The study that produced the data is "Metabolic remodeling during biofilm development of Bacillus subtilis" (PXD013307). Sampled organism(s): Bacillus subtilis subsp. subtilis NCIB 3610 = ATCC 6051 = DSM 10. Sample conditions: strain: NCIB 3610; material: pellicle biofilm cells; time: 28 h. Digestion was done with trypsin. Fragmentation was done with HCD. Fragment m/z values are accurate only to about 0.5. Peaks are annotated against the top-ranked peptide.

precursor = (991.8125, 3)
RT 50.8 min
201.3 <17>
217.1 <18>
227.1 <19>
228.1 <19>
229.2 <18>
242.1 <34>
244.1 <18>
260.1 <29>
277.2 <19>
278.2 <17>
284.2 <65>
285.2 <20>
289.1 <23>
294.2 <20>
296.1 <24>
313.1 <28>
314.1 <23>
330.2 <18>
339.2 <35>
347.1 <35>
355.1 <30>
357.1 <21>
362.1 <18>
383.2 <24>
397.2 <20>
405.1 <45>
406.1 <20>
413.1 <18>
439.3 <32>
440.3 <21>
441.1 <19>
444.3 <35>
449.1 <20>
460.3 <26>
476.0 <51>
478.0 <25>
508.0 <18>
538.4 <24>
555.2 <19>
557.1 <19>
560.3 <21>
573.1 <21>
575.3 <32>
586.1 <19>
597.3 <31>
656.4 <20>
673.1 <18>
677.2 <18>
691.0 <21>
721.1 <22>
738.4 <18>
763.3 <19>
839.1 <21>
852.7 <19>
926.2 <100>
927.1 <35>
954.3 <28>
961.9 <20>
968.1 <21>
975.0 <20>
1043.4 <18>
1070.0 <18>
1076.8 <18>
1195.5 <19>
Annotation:
ion	m/z
y17^2	926.2
y3	347.1
y2-H2O or b3-H2O	242.1
y5	597.3
y2	260.1
b4-H2O	313.1
y8 or b19^2	954.3
y4	460.3
y18^2	961.9
y10	1195.5
y20^2	1076.8
b7-H2O	673.1
y3-NH3	330.2
Shortlist:
1. TASASC[+57.0215]LMTEAPGEVSDAQLDELHLSIK (good)
PTMs: carbamidomethylation on C6
Molecular formula: C124H205N33O47S2
Theoretical neutral mass: 2972.4107 Da
Mass error: +1.7 ppm
Intensity explained: 25%
Bonds covered: 8 of 27
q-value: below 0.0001
Protein: Aspartate--tRNA(Asp/Asn) ligase (aspS, O32038)
Position in protein: 560-587
Protein's organism: Bacillus subtilis
Neutral mass: 2972.416 Da
Residues the ladder does not order: T1-M8, T9-E10, P12-A18, Q19-L23, I27-K28